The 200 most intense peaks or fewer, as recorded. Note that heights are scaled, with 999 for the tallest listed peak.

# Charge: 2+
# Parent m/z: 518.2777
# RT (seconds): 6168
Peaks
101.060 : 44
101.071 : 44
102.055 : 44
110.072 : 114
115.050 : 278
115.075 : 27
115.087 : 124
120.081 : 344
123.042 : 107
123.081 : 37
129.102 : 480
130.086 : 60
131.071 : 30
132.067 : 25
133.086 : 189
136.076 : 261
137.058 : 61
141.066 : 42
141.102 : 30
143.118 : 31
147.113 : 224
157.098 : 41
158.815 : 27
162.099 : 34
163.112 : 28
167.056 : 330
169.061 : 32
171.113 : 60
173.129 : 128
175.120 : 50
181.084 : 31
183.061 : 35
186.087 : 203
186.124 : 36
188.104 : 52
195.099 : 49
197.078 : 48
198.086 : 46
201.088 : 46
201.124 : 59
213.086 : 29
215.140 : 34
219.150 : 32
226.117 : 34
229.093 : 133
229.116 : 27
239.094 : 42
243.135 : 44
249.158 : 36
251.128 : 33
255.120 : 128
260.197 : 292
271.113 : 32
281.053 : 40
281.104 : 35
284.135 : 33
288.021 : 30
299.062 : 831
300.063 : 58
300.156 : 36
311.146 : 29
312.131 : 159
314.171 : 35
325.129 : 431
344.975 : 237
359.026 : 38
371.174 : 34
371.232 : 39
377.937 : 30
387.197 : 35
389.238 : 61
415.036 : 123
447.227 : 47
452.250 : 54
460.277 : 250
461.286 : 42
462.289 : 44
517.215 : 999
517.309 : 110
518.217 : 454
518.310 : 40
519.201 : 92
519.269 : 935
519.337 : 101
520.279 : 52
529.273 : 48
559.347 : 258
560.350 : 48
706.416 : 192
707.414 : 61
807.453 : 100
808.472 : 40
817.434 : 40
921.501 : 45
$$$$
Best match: [+43.0058]-ANTFVAELK, probability 99%
Mods: carbamylation on the N-terminus
Theoretical neutral mass: 1034.5397 Da
Share of listed intensity explained: 29%
Backbone bonds with an ion: 8 of 8
Source protein: Malate dehydrogenase, mitochondrial (MDH2, P40926)
Position in protein: 177-185
Taxon: Homo sapiens
Measured neutral mass: 1034.541 Da
Fragment assignments:
| m/z | ion |
|---|---|
| 147.113 | y1 |
| 260.197 | y2 |
| 389.238 | y3 |
| 460.277 | y4 |
| 559.347 | y5 |
| 706.416 | y6 |
| 807.453 | y7 |
| 921.501 | y8 |
| 115.050 | b1 |
| 229.093 | b2 |
| 129.102 | y1-H2O |
| 130.086 | y1-NH3 |
| 371.232 | y3-H2O |
| 452.250 | y8-H2O++ |
| 312.131 | b3-H2O |
| 300.156 | VAE internal |
| 314.171 | AEL internal |
| 447.227 | FVAE internal |
| 102.055 | imm E |
| 120.081 | imm F |
| 560.350 | y5 isotope |
| 707.414 | y6 isotope |

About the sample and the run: The sample originates from Homo sapiens. The sample: strain: primary HUVEC; material: umbilical vein endothelial cells; mixed conditions: Rickettsia conorii infected vs LPS stimulated. Digest: trypsin. Fragment ions were generated by HCD.